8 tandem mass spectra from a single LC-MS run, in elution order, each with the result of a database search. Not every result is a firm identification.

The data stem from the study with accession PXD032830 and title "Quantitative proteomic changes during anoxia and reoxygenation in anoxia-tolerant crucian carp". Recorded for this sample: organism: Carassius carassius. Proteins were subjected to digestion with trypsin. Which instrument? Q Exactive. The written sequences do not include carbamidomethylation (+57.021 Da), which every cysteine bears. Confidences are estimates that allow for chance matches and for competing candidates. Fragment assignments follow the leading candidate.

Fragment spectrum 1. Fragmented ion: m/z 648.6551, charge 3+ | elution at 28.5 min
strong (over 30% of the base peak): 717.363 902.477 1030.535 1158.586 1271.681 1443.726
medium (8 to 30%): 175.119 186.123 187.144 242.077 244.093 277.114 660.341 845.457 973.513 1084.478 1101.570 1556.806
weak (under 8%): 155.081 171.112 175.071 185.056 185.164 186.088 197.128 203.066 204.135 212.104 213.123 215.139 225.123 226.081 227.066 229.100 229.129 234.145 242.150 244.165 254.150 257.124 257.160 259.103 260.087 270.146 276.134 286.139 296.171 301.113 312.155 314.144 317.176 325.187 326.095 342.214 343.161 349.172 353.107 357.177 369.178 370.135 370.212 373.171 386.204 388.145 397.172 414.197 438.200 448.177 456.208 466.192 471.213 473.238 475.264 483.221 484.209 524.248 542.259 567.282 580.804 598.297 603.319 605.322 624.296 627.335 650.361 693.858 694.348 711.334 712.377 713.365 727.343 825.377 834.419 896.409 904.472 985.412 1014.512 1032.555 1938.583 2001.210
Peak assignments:
175.119,y1 +R
475.264,y5
603.319,y7 +GA
660.341,y8 +G
717.363,y9 +G
845.457,y10 +K
902.477,y11 +G
973.513,y12 +A
1030.535,y13 +G
1101.570,y14 +A
1158.586,y15 +G
1271.681,y16 +L
693.858,y17++ +D
1443.726,y18 +G
1556.806,y19 +L
260.087,b3 +GSD
388.145,b4 +Q
257.160,y2-NH3
229.129,y5-H2O++
627.335,y16-H2O++
713.365,y18-H2O++
834.419,y20-NH3++
242.077,b3-H2O
370.135,b4-H2O
483.221,b5-H2O
825.377,b9-H2O
896.409,b10-H2O
171.112,internal-LG
175.071,internal-SD-CO
185.056,internal-SD-H2O
186.088,internal-GAG
186.123,internal-GK
203.066,internal-SD
242.150,internal-QL
244.093,internal-DQ
257.124,internal-GAGA
286.139,internal-LGD
343.161,internal-GDLG
357.177,internal-DQL
414.197,internal-DQLG
Suggested sequence: GSDQLGDLGAGAGKGGGAGGSVR (confident, 99%)

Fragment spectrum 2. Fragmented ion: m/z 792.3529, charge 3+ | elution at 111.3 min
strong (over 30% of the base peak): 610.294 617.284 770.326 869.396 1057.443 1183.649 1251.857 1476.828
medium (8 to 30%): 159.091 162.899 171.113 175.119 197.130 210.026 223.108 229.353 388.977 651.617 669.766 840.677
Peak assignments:
175.119,y1 +R
610.294,y5
770.326,y6 +C
869.396,y7 +V
223.108,a2
Suggested sequence: YSNLSYIGEGAYGMVCSAYNR (probable, 90%)

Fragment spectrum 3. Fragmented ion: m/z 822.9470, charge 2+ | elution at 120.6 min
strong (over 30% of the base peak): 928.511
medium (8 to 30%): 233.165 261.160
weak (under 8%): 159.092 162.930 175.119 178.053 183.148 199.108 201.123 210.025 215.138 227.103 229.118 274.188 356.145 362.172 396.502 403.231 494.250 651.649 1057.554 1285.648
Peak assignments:
175.119,y1 +R
274.188,y2 +V
403.231,y3 +E
928.511,y8
1057.554,y9 +E
261.160,b2 +IF
233.165,a2
199.108,internal-PT
201.123,internal-TV
227.103,internal-EP
229.118,internal-DL
362.172,internal-FVD
Suggested sequence: IFVDLEPTVIDEVR (confident, 99%)

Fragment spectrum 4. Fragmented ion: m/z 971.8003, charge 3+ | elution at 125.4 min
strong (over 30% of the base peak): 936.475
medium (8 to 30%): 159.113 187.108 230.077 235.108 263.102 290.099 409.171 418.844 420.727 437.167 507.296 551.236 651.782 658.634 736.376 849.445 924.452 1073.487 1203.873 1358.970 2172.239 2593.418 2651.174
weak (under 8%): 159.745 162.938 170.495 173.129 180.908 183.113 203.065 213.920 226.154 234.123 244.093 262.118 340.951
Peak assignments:
507.296,y4
736.376,y6 +ND
849.445,y7 +L
936.475,y8 +S
187.108,b2 +VS
2651.174,b26-NH3
159.113,a2
244.093,internal-DAG
290.099,internal-SSD
437.167,internal-SSDF
Suggested sequence: VSSDFIGDTHSSIFDAGAGISLNDNFVK (possible, 60%)

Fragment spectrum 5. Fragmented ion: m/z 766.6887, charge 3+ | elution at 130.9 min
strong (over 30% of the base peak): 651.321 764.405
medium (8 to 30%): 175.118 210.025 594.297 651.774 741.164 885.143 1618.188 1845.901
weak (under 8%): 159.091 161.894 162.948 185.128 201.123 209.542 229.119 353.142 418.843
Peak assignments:
175.118,y1 +R
594.297,y5
651.321,y6 +G
764.405,y7 +L
185.128,internal-LA
201.123,internal-LD-CO
229.119,internal-LD
Suggested sequence: STPDGTEDGDFLALDLGGTNFR (possible, 40%); or STPDGTENGDFLALDLGGTNFR via the M+1 peak (unlikely, 20%)
The evidence is split between these peptides.

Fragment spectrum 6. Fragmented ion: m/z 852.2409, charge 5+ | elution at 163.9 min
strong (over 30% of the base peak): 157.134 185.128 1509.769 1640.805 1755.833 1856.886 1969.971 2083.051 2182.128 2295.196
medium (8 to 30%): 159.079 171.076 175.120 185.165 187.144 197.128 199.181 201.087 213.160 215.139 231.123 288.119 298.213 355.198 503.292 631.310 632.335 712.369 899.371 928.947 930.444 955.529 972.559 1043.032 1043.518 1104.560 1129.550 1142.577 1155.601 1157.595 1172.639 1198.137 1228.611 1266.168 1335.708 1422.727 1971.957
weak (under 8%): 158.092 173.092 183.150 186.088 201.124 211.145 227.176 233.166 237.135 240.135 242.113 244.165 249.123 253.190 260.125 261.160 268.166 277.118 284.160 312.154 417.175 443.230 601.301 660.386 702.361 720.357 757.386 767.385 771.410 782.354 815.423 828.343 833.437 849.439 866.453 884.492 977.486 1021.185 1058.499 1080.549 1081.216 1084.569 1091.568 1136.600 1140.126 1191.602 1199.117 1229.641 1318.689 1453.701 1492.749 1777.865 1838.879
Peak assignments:
175.120,y1 +R
503.292,y5
632.335,y6 +E
972.559,y9 +ALR
1172.639,y11 +AE
1335.708,y12 +Y
1422.727,y13 +S
1509.769,y14 +S
1640.805,y15 +M
1755.833,y16 +D
1856.886,y17 +T
928.947,y17++
1969.971,y18 +L
2083.051,y19 +I
2182.128,y20 +V
1091.568,y20++
2295.196,y21 +L
1266.168,y23++ +HV
1080.549,y28+++
185.128,b2 +LA
298.213,b3 +L
833.437,b8
158.092,y1-NH3
771.410,y7-NH3
884.492,y8-NH3
955.529,y9-NH3
1084.569,y10-NH3
1155.601,y11-NH3
1318.689,y12-NH3
1492.749,y14-NH3
1838.879,y17-H2O
815.423,b8-H2O
157.134,a2
173.092,internal-AE-CO
185.165,internal-VL-CO
187.144,internal-LT-CO
197.128,internal-LT-H2O
199.181,internal-IL-CO
201.087,internal-AE
213.160,internal-VL
215.139,internal-LT
227.176,internal-IL
233.166,internal-FL-CO
237.135,internal-HV
242.113,internal-TSA-H2O
249.123,internal-EF-CO
260.125,internal-TSA
261.160,internal-FL
277.118,internal-EF
288.119,internal-SAE
Suggested sequence: LALTSAEFLAYQCEKHVLVILTDMSSYAEALREVSAAR via the M+1 peak (confident, 98%)

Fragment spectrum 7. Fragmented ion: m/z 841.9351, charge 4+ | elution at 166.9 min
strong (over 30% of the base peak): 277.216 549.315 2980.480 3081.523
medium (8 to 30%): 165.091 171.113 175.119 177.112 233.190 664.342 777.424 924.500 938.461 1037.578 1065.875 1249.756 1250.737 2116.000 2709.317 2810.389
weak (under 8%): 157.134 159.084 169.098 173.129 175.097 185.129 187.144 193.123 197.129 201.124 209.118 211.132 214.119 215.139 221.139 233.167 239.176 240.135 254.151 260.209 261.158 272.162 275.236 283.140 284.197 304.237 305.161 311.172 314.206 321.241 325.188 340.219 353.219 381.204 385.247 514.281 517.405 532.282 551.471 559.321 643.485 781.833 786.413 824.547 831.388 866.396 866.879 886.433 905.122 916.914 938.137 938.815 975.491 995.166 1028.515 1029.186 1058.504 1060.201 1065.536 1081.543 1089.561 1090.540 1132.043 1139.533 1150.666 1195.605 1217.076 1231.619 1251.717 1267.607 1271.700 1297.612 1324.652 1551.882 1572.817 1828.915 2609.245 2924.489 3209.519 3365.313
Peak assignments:
175.119,y1 +R
549.315,y4 +NIF
664.342,y5 +D
777.424,y6 +I
924.500,y7 +F
1037.578,y8 +L
1150.666,y9 +L
786.413,y13++
1828.915,y15 +QE
2709.317,y22
2810.389,y23 +T
2980.480,y25 +GL
3081.523,y26 +T
1065.536,y27+++ +L
171.113,b2 +VA
284.197,b3 +L
385.247,b4 +T
2116.000,b19
1058.504,b19++
305.161,y2-NH3
157.134,internal-AL-CO
173.129,internal-TV-CO
185.129,internal-AL
187.144,internal-LT-CO
197.129,internal-LT-H2O
201.124,internal-TV
215.139,internal-LT
233.167,internal-LF-CO
254.151,internal-LTG-H2O
261.158,internal-LF
272.162,internal-LTG
314.206,internal-LTV
1065.875,y27+++ M+1
Suggested sequence: VALTGLTVAEYFRDQEGQDVLLFIDNIFR plus a sodium ion in place of a proton (+21.982 Da), site not determined (probable, 90%)

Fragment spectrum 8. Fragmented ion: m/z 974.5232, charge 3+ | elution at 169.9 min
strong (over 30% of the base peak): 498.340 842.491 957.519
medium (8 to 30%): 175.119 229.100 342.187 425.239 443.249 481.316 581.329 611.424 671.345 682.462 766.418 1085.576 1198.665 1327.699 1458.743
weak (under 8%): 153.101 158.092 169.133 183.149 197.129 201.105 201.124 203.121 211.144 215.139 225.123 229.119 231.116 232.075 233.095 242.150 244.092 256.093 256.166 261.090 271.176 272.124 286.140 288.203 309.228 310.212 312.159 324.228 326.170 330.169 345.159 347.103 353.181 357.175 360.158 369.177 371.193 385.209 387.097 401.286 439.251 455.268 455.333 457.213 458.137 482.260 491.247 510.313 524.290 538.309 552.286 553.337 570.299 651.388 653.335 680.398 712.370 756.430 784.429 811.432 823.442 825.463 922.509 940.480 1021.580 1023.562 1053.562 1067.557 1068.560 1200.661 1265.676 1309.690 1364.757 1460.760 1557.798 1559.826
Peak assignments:
175.119,y1 +R
288.203,y2 +L
401.286,y3 +L
498.340,y4 +P
611.424,y5 +L
682.462,y6 +A
842.491,y7 +C
957.519,y8 +D
1085.576,y9 +Q
1198.665,y10 +L
1327.699,y11 +E
1458.743,y12 +M
1557.798,y13 +V
229.119,b2 +LD
443.249,b4 +IT
671.345,b6 +PM
784.429,b7 +L
1265.676,b12
1364.757,b13 +V
158.092,y1-NH3
271.176,y2-NH3
481.316,y4-NH3
825.463,y7-NH3
940.480,y8-NH3
1067.557,y9-H2O
1068.560,y9-NH3
1309.690,y11-H2O
425.239,b4-H2O
653.335,b6-H2O
766.418,b7-H2O
201.124,a2
756.430,a7
169.133,internal-PV-CO
183.149,internal-LP-CO
197.129,internal-PV
201.105,internal-PM-CO
203.121,internal-VM-CO
211.144,internal-LP
215.139,internal-IT
229.100,internal-PM
231.116,internal-VM
232.075,internal-CA
233.095,internal-ME-CO
242.150,internal-LQ
244.092,internal-QD
256.166,internal-GVV
261.090,internal-ME
272.124,internal-DGV
286.140,internal-LDG
310.212,internal-LPV
324.228,internal-LPL
342.187,internal-PML
345.159,internal-CAL
347.103,internal-DCA
353.181,internal-ELQ-H2O
357.175,internal-LQD
360.158,internal-VME
371.193,internal-ELQ
385.209,internal-VLDG
482.260,internal-PVLDG
538.309,internal-PMLPV
581.329,internal-PVLDGV
651.388,internal-PMLPVL
Suggested sequence: LDITPMLPVLDGVVMELQDCALPLLR (confident, 98%)